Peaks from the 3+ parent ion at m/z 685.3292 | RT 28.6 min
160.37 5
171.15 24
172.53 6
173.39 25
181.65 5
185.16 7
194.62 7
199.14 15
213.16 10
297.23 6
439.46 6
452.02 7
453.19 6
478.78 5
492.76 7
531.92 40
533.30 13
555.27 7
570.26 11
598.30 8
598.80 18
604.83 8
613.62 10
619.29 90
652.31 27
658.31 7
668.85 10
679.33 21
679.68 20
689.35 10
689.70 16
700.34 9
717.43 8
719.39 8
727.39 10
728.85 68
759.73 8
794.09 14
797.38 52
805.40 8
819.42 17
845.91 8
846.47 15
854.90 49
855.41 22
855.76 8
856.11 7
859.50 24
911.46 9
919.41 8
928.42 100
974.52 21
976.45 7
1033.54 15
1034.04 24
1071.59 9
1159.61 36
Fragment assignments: [(194.62, "y3^2"), (700.34, "y12^2"), (728.85, "y13^2"), (797.38, "y14^2"), (854.90, "y15^2"), (928.42, "y16^2"), (619.29, "y16^3"), (652.31, "y17^3"), (199.14, "b2"), (598.30, "b5"), (976.45, "y8-NH3"), (570.26, "y9-NH3^2"), (919.41, "y16-H2O^2"), (171.15, "a2"), (679.33, "parent-H2O^3")]
Ranking:
#1 VVFDHGSGVYVFDEDGRR (90%)
PTMs: none
Molecular formula: C91H132N26O29
Theoretical neutral mass: 2052.9654 Da
Mass error: +0.2 ppm
Matched intensity: 49%
Cleavages seen: 7 of 17
From protein: L-lysine--8-amino-7-oxononanoate transaminase (bioK2, A0A0D8FS89)
Location: 19-36

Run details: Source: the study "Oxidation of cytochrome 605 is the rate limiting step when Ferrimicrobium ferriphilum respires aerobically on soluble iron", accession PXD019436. Derived from Ferrimicrobium acidiphilum DSM 19497. Sample details: run type: fraction series; strain: DSM 19497; material: cells; fraction: basic reverse phase fraction 10. enzyme=trypsin. Fragmentation was carried out by HCD, with Orbitrap Fusion as the instrument.